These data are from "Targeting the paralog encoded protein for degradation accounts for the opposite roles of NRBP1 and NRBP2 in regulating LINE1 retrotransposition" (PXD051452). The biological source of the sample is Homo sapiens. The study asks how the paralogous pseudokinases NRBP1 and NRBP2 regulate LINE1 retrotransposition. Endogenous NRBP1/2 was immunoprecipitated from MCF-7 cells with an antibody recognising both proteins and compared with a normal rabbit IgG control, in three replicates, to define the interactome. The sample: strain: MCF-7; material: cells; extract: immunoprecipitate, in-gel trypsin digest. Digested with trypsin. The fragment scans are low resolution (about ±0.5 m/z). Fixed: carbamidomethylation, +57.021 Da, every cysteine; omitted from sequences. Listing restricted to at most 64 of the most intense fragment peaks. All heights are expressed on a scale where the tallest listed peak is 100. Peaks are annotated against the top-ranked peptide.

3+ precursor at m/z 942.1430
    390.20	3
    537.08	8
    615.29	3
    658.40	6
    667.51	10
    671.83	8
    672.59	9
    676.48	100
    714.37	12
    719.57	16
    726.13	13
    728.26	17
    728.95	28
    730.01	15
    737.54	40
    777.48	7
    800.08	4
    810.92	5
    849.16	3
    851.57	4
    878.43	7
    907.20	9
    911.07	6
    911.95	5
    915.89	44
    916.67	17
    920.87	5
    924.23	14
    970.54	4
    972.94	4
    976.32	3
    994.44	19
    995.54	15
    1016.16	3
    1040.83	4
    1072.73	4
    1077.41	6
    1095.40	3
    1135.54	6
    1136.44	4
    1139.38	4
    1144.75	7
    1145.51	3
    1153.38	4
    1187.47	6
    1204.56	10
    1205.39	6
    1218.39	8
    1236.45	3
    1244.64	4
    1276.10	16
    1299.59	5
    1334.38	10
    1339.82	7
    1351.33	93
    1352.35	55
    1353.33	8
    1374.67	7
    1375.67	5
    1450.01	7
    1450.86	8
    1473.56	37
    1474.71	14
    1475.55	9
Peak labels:
390.20 y3 +DQK
537.08 y4 +M(ox)
1153.38 y10
1351.33 y12 +PT
676.48 y12^2
1450.86 y13 +V
726.13 y13^2
810.92 y15^2 +GL
915.89 y17^2 +PI
1016.16 y19^2 +SL
994.44 b9
1204.56 b11 +PI
1374.67 b13 +GL
1473.56 b14 +V
737.54 b14^2
1144.75 b22^2
1276.10 b24^2 +M(ox)D
1339.82 b25^2 +Q
1236.45 y11-H2O
1187.47 b11-NH3
1244.64 b12-NH3
728.26 b14-H2O^2
995.54 b9 iso1
1205.39 b11 iso1
1352.35 y12 iso1
1375.67 b13 iso1
1474.71 b14 iso1
Peptide candidates:
* IHDSLNNSLPIGLVPTNSTNTVM(ox)DQK 99%
Error: -0.0 ppm
Intensity explained: 66%
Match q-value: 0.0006
Taxon: Homo sapiens